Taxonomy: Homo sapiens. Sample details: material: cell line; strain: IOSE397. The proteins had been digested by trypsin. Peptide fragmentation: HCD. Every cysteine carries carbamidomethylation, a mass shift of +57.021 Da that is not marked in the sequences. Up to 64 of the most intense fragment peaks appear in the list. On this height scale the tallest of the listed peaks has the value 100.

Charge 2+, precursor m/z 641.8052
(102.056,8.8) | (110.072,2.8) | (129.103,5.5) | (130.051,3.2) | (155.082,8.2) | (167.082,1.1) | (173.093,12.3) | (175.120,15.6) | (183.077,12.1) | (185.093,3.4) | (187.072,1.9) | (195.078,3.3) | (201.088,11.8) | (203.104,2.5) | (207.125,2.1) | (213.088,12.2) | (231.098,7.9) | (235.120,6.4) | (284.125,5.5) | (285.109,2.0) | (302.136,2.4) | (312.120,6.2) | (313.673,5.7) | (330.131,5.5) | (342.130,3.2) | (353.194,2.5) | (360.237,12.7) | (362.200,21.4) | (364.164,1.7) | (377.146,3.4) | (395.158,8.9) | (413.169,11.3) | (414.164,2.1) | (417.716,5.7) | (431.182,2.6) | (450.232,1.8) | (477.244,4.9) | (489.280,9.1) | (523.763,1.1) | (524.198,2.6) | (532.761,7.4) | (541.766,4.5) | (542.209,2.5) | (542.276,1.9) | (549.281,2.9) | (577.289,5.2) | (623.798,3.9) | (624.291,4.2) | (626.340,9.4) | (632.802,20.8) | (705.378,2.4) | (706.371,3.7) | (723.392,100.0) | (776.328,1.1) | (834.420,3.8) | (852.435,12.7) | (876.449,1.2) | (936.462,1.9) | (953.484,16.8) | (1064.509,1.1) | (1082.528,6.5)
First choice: EAETEPHEGKR, probability 0.99
Error: +0.7 ppm | Cleavages seen: 9 of 10 | Protein's organism: Homo sapiens | Precursor neutral mass: 1281.596 Da | Stretches of unproven order: G9-K10
Fragment annotation: 723.392 = y6, 362.200 = y6++, 632.802 = prec-H2O++, 953.484 = y8, 175.120 = y1, 360.237 = y3, 852.435 = y7, 173.093 = a2, 213.088 = int(ET-H2O), 183.077 = b2-H2O, 201.088 = b2, 413.169 = b4-H2O, 626.340 = y5, 489.280 = y4, 102.056 = a1, 231.098 = int(ET), 532.761 = y9-H2O++, 1082.528 = y9, 235.120 = int(PH), 312.120 = b3-H2O, 417.716 = y7-H2O++, 313.673 = y5++, 330.131 = b3, 577.289 = y10++, 477.244 = y8++, 541.766 = y9++, 834.420 = y7-H2O, 706.371 = y6-NH3, 549.281 = int(PHEGK), 110.072 = immonium H, 431.182 = b4, 542.209 = b5-H2O, 203.104 = int(ET-CO), 353.194 = y6-H2O++, 302.136 = a3, 705.378 = y6-H2O, 207.125 = int(PH-CO), 187.072 = int(EG), 936.462 = y8-NH3, 364.164 = int(EPH), 1064.509 = y9-H2O, 776.328 = b7-H2O